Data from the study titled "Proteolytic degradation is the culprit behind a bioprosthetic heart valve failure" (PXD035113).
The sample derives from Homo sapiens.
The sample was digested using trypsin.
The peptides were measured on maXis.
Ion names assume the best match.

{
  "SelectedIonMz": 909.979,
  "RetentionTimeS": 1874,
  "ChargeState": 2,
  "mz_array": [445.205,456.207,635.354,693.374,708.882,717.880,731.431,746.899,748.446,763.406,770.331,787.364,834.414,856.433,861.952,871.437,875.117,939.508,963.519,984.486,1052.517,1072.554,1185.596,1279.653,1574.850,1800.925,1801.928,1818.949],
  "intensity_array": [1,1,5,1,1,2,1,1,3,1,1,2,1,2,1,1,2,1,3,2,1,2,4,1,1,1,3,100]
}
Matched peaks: precursor+ 1818.949; b6+ 635.354; b7+ 748.446; b9+ 963.519; y8+ 856.433; y13++ 717.880; y9+ 984.486; y7+ 693.374; y13-H2O++ 708.882
Candidate: PSLSHLLSQYYGAGVAR 0.90
Modified residues: none
Monoisotopic mass: 1817.9424 Da
Explained intensity: 80%
Bonds covered: 6 of 16
Protein: N-acetylmuramoyl-L-alanine amidase (PGLYRP2, Q96PD5)
Taxon: Homo sapiens
Residues whose order the peaks leave open: P1-S4, H5-L6, Y11-R17